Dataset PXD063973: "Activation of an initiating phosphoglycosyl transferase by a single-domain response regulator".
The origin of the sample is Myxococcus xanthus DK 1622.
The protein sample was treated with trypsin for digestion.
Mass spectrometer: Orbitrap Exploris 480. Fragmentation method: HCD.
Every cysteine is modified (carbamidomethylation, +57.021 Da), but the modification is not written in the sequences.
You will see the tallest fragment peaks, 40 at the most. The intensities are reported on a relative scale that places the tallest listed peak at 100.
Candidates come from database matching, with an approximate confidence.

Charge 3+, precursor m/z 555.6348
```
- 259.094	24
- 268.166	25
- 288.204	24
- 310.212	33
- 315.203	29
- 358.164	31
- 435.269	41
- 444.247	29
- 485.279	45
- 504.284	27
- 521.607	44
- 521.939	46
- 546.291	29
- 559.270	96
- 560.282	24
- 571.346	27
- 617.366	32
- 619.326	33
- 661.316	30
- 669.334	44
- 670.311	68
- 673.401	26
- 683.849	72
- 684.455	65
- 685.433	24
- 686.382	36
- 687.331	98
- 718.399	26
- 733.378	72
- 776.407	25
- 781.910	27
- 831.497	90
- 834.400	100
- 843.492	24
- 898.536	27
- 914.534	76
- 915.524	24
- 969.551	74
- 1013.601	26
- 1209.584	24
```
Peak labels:
315.203 → y3+ +APK
444.247 → y4+ +E
559.270 → y5+ +D
687.331 → y6+ +Q
834.400 → y7+ +F
1209.584 → y10+ +DIF
776.407 → y13++ +TIK
571.346 → b5+
831.497 → b7+ +IF
670.311 → y6-NH3+
310.212 → b3-H2O+
504.284 → internal KDIF
Peptide call: LTIKDIFFQDEAPK (99%)
Mods: none; Molecular formula: C78H121N17O23; Calculated mass: 1663.8821 Da; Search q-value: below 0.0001